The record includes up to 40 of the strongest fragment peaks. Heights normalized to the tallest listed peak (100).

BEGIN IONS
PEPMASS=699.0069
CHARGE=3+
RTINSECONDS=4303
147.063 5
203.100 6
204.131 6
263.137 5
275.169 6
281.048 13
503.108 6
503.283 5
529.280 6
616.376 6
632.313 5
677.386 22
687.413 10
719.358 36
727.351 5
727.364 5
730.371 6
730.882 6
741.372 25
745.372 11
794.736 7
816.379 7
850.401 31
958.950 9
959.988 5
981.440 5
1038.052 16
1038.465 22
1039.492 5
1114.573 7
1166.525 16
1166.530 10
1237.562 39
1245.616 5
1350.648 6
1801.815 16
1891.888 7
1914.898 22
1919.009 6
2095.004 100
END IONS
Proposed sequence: TTLSDNLIAGAGMMSEDLAGK [near certain, 99%]
Chemical formula: C86H147N23O33S2; Calculated monoisotopic mass: 2093.9973 Da; Intensity explained: 59%; Cleavages seen: 12 of 20; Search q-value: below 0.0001; Protein: Elongation factor 2 (fusA, A0A1N5VJN9); Taxon: Cuniculiplasma divulgatum; Precursor neutral mass: 2093.999 Da
Ion assignments: 203.10: b2, 204.13: y2, 275.17: y3, 503.28: y5, 632.31: y6, 719.36: y7, 727.36: b7-H2O, 745.37: b7, 850.40: y8, 981.44: y9, 1038.47: y10, 1114.57: b12, 1166.53: y12, 1237.56: y13, 1245.62: b13, 1350.65: y14, 1891.89: b19, 2095.00: prec

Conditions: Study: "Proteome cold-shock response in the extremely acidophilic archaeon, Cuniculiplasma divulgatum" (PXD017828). organism=Cuniculiplasma divulgatum. Experimental condition: strain: S5 (JCM 30642T); material: cells; medium: modified DSMZ medium 88. The protease here was trypsin.